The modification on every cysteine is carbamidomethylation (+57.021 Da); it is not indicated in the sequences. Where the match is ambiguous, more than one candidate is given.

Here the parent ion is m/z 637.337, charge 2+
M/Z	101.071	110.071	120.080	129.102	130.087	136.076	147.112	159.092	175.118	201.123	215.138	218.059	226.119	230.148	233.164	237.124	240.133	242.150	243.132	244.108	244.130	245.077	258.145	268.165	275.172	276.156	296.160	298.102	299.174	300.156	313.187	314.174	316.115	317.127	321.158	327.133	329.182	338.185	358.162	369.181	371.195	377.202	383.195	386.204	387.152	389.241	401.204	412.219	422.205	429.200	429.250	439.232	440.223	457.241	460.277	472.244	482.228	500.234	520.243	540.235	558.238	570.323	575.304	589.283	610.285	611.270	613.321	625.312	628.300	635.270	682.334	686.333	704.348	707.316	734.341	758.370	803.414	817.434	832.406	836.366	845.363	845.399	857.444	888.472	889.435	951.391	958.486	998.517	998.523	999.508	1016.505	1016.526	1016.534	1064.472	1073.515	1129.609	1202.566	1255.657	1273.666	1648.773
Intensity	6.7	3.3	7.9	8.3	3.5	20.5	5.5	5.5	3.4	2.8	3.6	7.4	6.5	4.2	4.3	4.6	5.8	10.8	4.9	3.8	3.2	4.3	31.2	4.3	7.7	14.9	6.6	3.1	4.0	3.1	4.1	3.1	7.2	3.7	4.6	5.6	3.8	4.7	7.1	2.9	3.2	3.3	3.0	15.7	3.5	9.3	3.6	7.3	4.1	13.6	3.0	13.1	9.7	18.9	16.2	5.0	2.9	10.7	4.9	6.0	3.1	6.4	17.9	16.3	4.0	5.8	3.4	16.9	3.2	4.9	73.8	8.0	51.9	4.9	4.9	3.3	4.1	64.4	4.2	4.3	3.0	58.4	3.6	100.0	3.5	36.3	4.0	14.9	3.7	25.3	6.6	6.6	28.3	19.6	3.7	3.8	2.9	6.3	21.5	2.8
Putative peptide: SGLQAIEDAIEK
Match confidence: very high
Lower-ranked matches: none
Modifications: none | Formula: C54H92N14O21 | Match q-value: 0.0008 | Order not fixed by the main ion series: S1-G2
Fragment assignments:
  147.112 y1
  276.156 y2
  389.241 y3
  460.277 y4
  575.304 y5
  704.348 y6
  817.434 y7
  888.472 y8
  1016.526 y9
  1129.609 y10
  258.145 b3
  386.204 b4
  457.241 b5
  570.323 b6
  998.517 b10
  129.102 y1-H2O
  130.087 y1-NH3
  686.333 y6-H2O
  999.508 y9-NH3
  240.133 b3-H2O
  369.181 b4-NH3
  439.232 b5-H2O
  230.148 a3
  1273.666 precursor
  215.138 IE-CO internal
  242.150 LQ internal
  243.132 IE internal
  245.077 ED internal
  296.160 AIE-H2O internal
  298.102 EDA-H2O internal
  299.174 GLQ internal
  300.156 DAI internal
  313.187 LQA internal
  314.174 AIE internal
  316.115 EDA internal
  358.162 IED internal
  429.200 AIED internal
  101.071 immonium Q

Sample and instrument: Sample species: Schistosoma haematobium. Sample conditions: strain: Egyptian strain. Digestion protease: trypsin. The spectra were recorded on TripleTOF 5600.